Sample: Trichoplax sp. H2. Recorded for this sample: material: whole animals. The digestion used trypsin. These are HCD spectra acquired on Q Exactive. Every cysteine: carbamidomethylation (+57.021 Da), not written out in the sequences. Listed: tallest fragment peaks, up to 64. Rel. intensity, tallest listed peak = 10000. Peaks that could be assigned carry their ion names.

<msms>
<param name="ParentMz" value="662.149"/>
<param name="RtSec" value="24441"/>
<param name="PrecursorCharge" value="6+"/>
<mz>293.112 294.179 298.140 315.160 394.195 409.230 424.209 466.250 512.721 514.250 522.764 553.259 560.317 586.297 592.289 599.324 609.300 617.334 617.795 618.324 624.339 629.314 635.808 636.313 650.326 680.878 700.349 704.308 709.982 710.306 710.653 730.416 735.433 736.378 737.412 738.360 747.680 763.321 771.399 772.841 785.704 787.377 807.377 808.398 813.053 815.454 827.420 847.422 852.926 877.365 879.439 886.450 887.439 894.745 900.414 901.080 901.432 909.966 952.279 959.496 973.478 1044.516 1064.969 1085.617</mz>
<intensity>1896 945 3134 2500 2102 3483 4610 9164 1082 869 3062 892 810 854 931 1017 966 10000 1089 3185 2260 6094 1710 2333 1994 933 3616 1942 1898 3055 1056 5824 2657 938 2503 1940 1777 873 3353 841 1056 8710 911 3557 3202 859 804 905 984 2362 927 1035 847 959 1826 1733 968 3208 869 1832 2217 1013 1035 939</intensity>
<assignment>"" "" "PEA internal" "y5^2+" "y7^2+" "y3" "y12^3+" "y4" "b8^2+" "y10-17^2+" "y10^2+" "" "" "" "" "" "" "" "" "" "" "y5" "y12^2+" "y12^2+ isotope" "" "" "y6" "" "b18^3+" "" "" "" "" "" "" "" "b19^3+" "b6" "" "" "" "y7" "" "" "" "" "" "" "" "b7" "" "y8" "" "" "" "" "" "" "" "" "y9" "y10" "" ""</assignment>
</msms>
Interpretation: KQEFDDNFTELSNHLHGDLLTENPEASVSAYGPHR
P(correct): 90%
Theoretical neutral mass: 3966.8409 Da | Matched intensity: 45% | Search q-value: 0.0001 | Observed mass: 3966.850 Da | Residues the ladder does not order: K1-D6, T9-D18, L20-N23, P24-E25, P33-R35